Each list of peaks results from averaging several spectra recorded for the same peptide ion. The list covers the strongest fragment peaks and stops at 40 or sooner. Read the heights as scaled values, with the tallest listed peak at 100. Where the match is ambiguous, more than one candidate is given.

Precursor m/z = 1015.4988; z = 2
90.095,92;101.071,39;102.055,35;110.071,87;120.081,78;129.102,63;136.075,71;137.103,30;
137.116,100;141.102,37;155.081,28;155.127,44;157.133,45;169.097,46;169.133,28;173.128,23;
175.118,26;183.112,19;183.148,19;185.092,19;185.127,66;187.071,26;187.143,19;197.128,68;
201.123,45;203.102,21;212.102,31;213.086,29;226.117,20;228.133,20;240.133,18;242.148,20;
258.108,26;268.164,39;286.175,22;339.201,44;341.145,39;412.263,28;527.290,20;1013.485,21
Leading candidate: ALTEETGTTIEIEDDGTVK[+8.0142] 90%
PTMs: a heavy SILAC label on K19
Chemical formula: C78[13C]6H140N18[15N]2O37
Protein: Polyribonucleotide nucleotidyltransferase (pnp, P05055)
Organism: Escherichia coli
Annotated peaks: 102.055: immonium E | 137.116: y1-H2O | 155.127: y1 | 157.133: a2 | 185.127: b2 | 268.164: b3-H2O | 286.175: b3 | 412.263: y4 | 527.290: y5 | 1013.485: y9

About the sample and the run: The sample comes from Escherichia coli. Fragmentation was done with HCD.